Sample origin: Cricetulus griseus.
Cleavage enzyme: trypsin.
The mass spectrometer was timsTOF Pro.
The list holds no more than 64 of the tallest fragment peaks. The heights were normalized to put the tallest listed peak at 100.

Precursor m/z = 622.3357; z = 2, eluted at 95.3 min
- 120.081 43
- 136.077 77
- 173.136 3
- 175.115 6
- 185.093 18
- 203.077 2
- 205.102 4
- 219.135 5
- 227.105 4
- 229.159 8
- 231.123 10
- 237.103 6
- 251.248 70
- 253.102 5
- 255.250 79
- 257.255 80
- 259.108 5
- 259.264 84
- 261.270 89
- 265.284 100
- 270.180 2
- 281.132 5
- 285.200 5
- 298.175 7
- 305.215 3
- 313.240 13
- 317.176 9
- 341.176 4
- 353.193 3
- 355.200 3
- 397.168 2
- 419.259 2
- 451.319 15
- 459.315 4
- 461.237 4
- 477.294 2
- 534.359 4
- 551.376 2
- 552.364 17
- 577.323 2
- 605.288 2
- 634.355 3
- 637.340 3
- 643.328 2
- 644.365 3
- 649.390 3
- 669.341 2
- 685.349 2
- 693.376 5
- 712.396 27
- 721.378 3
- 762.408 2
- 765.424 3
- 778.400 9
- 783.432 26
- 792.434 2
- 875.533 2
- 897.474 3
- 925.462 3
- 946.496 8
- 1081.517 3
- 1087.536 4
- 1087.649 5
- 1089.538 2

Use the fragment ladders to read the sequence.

The precursor at m/z 622.3357 with charge 2+ has a neutral mass of 1242.657 Da.

y ladder (C-terminus first), start = water + proton (19.018):
y1 451.319: +432.301 = K(+304.21)
y2 552.364: +101.045 = T
y3 712.396: +160.032 = C(+57.02)
y4 783.432: +71.036 = A
y5 946.496: +163.064 = Y
MH+ exceeds the last y ion by 297.17, corresponding to an unassigned stretch

b series, reading in from the N-terminus, initial value a proton (1.007):
b2 185.093: +184.086 = possibly P + S (order not shown)
b3 298.175: +113.082 = L/I
b4 461.237: +163.062 = Y

That gives [184.086 Da]LYAC(+57.02)TK(+304.21); these steps do not settle the rest. I and L are not distinguished.

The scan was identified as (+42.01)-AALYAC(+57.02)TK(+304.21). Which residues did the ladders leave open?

Gap 184.086 -> (+42.01)-AA (184.085)
The peptide's calculated mass is 1242.660 Da.

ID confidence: 99%
Marked peaks: 451.319 -> y_1 | 552.364 -> y_2 | 712.396 -> y_3 | 783.432 -> y_4 | 946.496 -> y_5 | 185.093 -> b_2 | 298.175 -> b_3 | 461.237 -> b_4 | 534.359 -> y_2-H2O | 765.424 -> y_4-H2O | 270.180 -> a_3 | 136.077 -> Y immonium | 305.215 -> cleaved tag